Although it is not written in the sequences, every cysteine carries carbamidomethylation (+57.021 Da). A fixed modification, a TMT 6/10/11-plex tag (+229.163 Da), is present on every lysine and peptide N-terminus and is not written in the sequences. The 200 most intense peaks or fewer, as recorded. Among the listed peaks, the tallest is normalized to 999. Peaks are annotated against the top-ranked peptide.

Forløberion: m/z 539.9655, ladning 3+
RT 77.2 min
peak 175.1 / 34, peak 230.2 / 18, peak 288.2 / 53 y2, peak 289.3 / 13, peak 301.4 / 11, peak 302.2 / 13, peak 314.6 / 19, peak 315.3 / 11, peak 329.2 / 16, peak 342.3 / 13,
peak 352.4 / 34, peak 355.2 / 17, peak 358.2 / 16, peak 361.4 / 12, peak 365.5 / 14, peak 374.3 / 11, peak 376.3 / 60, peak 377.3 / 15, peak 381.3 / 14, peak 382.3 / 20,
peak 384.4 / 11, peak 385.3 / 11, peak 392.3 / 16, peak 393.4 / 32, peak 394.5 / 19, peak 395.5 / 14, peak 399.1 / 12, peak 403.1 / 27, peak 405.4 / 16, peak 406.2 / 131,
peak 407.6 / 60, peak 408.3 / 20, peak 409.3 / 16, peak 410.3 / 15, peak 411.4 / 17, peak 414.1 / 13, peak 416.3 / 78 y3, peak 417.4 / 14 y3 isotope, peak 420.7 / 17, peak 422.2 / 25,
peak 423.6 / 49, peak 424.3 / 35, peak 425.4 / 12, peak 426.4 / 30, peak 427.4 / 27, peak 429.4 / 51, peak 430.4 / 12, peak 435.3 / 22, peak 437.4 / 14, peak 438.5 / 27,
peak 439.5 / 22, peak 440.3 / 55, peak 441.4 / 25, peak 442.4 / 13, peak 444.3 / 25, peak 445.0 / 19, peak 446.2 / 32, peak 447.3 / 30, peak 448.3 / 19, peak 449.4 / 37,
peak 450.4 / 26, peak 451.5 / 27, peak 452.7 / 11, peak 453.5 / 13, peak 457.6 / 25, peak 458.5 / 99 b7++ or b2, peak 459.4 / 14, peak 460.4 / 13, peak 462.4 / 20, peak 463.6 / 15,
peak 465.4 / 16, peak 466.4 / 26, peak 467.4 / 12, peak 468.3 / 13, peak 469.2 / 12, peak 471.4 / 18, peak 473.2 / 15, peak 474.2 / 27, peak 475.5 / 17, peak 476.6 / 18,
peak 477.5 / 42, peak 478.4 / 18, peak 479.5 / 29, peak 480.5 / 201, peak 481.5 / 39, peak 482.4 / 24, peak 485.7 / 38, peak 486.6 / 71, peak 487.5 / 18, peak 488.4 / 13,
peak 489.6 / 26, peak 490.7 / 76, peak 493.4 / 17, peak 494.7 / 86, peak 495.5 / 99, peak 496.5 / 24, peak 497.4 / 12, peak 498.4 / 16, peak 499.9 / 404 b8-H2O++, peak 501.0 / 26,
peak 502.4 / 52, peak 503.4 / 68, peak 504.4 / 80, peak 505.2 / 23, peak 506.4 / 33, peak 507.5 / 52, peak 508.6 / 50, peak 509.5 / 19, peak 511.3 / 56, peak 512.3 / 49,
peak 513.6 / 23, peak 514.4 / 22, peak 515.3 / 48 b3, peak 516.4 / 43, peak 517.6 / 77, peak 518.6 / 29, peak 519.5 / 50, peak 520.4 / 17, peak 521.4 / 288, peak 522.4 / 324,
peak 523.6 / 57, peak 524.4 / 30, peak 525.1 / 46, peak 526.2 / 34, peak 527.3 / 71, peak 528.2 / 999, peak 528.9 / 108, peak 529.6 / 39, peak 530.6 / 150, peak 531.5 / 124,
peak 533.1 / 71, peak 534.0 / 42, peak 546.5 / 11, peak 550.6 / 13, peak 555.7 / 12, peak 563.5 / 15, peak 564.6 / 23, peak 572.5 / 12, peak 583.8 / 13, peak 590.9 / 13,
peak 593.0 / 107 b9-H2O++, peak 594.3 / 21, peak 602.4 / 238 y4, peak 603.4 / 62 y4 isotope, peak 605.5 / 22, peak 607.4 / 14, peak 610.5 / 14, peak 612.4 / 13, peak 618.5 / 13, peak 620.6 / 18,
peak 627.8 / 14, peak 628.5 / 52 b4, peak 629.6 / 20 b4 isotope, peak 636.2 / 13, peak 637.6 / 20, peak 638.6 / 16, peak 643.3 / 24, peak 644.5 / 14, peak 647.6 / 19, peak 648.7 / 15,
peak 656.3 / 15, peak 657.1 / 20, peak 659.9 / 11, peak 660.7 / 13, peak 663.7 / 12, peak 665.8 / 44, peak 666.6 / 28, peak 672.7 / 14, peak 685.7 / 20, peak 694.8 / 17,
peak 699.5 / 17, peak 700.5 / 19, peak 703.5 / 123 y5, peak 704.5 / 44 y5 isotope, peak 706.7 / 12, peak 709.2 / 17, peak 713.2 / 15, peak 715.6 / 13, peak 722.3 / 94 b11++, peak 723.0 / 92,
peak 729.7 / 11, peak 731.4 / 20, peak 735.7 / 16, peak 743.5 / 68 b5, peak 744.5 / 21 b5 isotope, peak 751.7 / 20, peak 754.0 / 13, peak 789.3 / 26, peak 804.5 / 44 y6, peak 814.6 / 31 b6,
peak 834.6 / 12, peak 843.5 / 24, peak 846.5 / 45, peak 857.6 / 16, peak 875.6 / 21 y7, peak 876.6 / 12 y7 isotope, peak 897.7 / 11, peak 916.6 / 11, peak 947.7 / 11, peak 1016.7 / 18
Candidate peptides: {"VEGLDATTWQIR": "highly likely"}
Chemical formula: C69[13C]4H117N18[15N]O22 | Monoisotopic mass: 1616.8725 Da | Cleavages seen: 9 of 11 | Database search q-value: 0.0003 | Protein match: N-acetylmuramoyl-L-alanine amidase (Synpcc7942_2360, Q31KM9) | Protein positions: 115-126 | Measured neutral mass: 1616.875 Da | Residues whose order the peaks leave open: V1-G3

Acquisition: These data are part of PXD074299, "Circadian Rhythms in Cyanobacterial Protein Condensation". The sample was obtained from Synechococcus elongatus PCC 7942 = FACHB-805. Pellet and supernatant proteins chloroform-methanol extracted, trypsin digested, TMT labelled and fractionated; nano C18 Reprosil column, 180 min ACN gradient, Orbitrap Fusion Lumos DDA top20 HCD. Conditions of this sample: strain: PCC 7942; time: dawn; extract: insoluble pellet fraction. Peptides were generated by digestion with trypsin. Fragmentation by CID; spectra measured on Orbitrap Fusion Lumos. The fragment scans are low resolution (about ±0.5 m/z).